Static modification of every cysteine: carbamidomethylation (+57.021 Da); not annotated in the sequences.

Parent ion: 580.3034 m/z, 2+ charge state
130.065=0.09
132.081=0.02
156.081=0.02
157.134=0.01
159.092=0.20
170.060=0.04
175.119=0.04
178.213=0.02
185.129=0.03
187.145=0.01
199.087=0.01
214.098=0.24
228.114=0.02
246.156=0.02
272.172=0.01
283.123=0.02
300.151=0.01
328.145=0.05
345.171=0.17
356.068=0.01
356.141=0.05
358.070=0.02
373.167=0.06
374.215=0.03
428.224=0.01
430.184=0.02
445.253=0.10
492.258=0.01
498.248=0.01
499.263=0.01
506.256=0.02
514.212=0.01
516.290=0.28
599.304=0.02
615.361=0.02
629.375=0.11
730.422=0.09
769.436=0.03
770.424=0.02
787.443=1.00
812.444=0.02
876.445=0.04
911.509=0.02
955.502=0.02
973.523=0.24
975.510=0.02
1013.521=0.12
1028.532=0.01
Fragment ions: LA-CO internal 157.134, W immonium 159.092, y1 175.119, LA internal 185.129, y2 246.156, a2 345.171, b2 373.167, y3 374.215, y4-NH3 428.224, b3 430.184, y4 445.253, y5-NH3 499.263, y5 516.290, y6 629.375, y7 730.422, y8-H2O 769.436, y8-NH3 770.424, y8 787.443, y9 973.523
Putative peptide: WWGTLAAQAR
Est. probability: 99%
PTMs: none | Monoisotopic mass: 1158.5934 Da | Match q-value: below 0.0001 | Organism: Trichoplusia ni

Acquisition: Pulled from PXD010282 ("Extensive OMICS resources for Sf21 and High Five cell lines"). Species listed for the study: Spodoptera frugiperda and Trichoplusia ni. Cleaved with trypsin. Charge deconvolution was applied to those fragments whose charge was readable.